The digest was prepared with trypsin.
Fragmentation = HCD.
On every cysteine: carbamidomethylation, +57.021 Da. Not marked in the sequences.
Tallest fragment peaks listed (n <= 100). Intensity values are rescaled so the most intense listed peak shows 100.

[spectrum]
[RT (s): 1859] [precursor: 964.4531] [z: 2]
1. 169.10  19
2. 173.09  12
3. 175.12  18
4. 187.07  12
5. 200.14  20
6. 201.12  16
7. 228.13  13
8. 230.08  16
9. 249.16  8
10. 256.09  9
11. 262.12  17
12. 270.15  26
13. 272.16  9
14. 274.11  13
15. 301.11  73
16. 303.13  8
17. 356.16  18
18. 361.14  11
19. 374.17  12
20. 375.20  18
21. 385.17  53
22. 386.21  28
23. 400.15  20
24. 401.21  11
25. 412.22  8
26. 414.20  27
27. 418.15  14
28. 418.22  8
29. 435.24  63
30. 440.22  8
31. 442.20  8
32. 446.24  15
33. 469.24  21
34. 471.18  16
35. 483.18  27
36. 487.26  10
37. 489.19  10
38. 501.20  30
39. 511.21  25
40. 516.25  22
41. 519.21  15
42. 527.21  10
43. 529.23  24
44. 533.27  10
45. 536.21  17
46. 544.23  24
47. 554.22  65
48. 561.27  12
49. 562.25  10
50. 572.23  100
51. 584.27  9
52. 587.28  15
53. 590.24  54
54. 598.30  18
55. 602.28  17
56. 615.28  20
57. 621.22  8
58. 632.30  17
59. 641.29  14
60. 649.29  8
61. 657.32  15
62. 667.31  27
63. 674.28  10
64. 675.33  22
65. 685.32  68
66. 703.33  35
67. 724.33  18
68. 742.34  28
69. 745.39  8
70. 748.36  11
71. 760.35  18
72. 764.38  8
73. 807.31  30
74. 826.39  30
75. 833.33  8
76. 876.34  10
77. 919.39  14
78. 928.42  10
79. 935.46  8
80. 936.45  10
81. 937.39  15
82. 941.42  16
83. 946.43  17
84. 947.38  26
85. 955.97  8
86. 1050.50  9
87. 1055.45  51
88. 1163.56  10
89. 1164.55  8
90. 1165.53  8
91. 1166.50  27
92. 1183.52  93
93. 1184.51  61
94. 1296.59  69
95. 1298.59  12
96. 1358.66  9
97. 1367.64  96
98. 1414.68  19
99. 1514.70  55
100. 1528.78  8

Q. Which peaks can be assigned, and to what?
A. y1 +R = 175.12, y3 +PY = 435.24, y4 +Y = 598.30, y6 +NN = 826.39, y7 +D = 941.42, y8 +N = 1055.45, y9 +Q = 1183.52, y10 +I = 1296.59, y11 +A = 1367.64, y12 +F = 1514.70, b2 +AD = 187.07, b3 +N = 301.11, b4 +L = 414.20, b5 +F = 561.27, b6 +A = 632.30, b7 +I = 745.39, y3-NH3 = 418.22, y9-NH3 = 1166.50, b5-NH3 = 544.23, b6-NH3 = 615.28, a4 = 386.21, int NLF = 375.20, int NLFA = 446.24

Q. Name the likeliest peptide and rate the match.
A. ADNLFAIQNDNNYPYR
Match confidence: 99%
Other contenders: -

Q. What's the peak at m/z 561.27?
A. It is b5 at m/z 561.27: the first 5 residues (ADNLF), charge 1+.